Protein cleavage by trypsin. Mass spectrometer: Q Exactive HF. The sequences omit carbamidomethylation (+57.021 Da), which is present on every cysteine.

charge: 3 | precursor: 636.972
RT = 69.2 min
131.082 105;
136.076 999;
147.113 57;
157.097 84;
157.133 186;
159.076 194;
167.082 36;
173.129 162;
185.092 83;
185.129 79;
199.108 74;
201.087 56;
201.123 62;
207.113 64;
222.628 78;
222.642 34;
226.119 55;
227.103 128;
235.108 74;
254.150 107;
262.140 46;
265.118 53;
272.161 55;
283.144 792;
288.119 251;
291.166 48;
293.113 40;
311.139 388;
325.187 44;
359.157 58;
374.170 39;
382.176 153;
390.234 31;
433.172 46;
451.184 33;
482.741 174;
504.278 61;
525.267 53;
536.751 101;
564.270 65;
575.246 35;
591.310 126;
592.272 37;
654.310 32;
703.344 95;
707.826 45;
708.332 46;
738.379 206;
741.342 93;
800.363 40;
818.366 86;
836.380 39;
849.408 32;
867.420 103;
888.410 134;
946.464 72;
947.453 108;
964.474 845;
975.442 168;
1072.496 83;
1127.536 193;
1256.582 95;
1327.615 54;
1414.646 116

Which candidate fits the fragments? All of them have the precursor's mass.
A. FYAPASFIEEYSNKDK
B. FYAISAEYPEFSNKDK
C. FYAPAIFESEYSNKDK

Result: B, FYAISAEYPEFSNKDK.

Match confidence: high
Peaks accounted for: immonium Y at 136.076 | y8 at 964.474 | a2 at 283.144 | b2 at 311.139 | internal SAE at 288.119 | y6 at 738.379 | internal SA at 159.076 | y9 at 1127.536 | internal AI-CO at 157.133 | y8^2+ at 482.741 | internal IS-CO at 173.129 | b3 at 382.176 | internal PE at 227.103 | y5 at 591.310 | y12 at 1414.646 | y8-NH3 at 947.453 | internal AIS-H2O at 254.150 | internal SA-CO at 131.082 | y7 at 867.420 | internal PEFSNK at 703.344 | y10 at 1256.582 | internal AI at 185.129 | internal YA at 235.108 | internal PE-CO at 199.108 | y8-H2O at 946.464 | y9^2+ at 564.270 | internal YA-CO at 207.113 | internal IS at 201.123 | y4 at 504.278 | y1 at 147.113 | internal AE at 201.087 | internal AIS at 272.161 | y11 at 1327.615 | internal EY-CO at 265.118 | y2 at 262.140 | y12^2+ 13C at 708.332 | y12^2+ at 707.826 | internal EY at 293.113 | internal PEF at 374.170 | internal PEFSN at 575.246 | internal SAEY at 451.184 | y7-H2O at 849.408 | y3 at 390.234